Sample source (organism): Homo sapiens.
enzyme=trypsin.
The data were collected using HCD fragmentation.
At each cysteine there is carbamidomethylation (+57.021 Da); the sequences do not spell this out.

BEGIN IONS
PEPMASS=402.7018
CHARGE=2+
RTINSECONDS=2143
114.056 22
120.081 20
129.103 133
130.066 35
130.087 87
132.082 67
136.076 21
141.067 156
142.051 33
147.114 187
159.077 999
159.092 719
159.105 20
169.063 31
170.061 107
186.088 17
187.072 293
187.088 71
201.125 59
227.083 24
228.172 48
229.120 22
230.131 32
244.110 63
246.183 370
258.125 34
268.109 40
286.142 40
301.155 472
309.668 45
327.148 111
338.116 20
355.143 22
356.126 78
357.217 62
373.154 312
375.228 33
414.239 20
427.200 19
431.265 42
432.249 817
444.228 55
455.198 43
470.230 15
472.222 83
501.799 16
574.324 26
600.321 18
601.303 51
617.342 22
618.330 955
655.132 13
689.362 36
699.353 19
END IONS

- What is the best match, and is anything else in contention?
  1. DAWGQ(deam)VK 99%

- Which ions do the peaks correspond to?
  * 147.114 = y1
* 246.183 = y2
* 375.228 = y3
* 432.249 = y4
* 618.330 = y5
* 309.668 = y5²⁺
* 689.362 = y6
* 187.072 = b2
* 373.154 = b3
* 129.103 = y1-H2O
* 130.087 = y1-NH3
* 228.172 = y2-H2O
* 357.217 = y3-H2O
* 414.239 = y4-H2O
* 601.303 = y5-NH3
* 301.155 = y5-NH3²⁺
* 169.063 = b2-H2O
* 355.143 = b3-H2O
* 159.077 = a2
* 201.125 = internal Q(deam)V-CO
* 229.120 = internal Q(deam)V
* 230.131 = internal AW-CO
* 244.110 = internal WG
* 258.125 = internal AW
* 286.142 = internal GQ(deam)V
* 472.222 = internal WGQ(deam)V
* 159.092 = immonium W

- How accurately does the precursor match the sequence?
  With a calculated m/z of 402.6980, the error comes to +9.5 ppm.